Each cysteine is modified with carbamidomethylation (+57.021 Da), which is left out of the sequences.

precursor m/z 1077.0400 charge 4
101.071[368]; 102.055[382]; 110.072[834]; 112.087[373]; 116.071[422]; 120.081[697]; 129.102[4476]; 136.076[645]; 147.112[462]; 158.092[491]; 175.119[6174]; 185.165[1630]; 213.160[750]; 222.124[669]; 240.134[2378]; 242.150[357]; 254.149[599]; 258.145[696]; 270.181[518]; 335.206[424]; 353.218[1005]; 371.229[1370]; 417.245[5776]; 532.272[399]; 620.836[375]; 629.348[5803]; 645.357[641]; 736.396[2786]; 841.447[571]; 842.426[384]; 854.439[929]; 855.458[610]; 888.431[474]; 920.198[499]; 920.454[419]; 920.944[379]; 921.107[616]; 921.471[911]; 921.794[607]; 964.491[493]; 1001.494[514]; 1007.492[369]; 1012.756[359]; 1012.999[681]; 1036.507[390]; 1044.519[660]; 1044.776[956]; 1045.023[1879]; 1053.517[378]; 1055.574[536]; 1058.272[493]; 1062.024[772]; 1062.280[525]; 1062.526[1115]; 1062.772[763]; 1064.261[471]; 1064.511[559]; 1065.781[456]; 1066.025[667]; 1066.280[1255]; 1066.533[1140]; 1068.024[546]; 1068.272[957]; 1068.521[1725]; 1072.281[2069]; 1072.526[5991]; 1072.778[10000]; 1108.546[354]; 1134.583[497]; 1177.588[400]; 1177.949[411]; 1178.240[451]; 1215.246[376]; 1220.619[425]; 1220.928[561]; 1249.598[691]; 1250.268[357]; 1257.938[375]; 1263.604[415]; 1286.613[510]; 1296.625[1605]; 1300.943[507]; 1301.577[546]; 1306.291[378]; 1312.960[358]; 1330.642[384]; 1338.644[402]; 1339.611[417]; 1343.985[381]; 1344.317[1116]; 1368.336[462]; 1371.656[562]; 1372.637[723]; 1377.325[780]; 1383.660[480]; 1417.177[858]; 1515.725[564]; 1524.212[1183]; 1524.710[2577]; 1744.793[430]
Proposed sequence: EKLQEEMLQREEAENTLQSFRQDVDNASLARLDLER as its M+1 isotope (prob. 0.90)
Modified residues: none | Elemental formula: C179H295N55O66S | Theoretical neutral mass: 4303.1139 Da | Matched intensity: 57% | Cleavages seen: 11 of 35 | Protein: Vimentin (VIM, P08670) | Protein positions: 187-222 | Taxon: Homo sapiens | Observed mass: 4304.131 Da (M+1 peak) | Residues the ladder does not order: E1-K2, Q4-L8, Q9-E14, N15-L17, Q18-D23, V24-D25, N26-R31, L34-E35
Annotated peaks:
175.119	y1+
417.245	y3+
532.272	y4+
645.357	y5+
629.348	y11++
736.396	y13++
854.439	y22+++
258.145	b2+
371.229	b3+
1001.494	b8+
1036.507	b17++
1417.177	b23++
1524.212	b25++
1296.625	b33+++
158.092	y1-NH3+
1055.574	y9-NH3+
620.836	y11-NH3++
1044.519	y18-NH3++
1108.546	y19-NH3++
240.134	b2-H2O+
353.218	b3-H2O+
102.055	a1+
1072.281	prec-H2O++++
1072.526	prec-NH3++++
242.150	internal LQ
101.071	imm(Q)
112.087	imm(R-NH3)
120.081	imm(F)
1045.023	y18-NH3++ iso1
1072.778	prec-NH3++++ iso1
1524.710	b25++ iso1

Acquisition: Organism of origin: Homo sapiens. The sample: material: peripheral blood mononuclear cells; treatment: untreated control; extract: nuclear proteins; method: Q Exactive LC-MS/MS. Cleavage enzyme: trypsin. Fragmentation mode: HCD.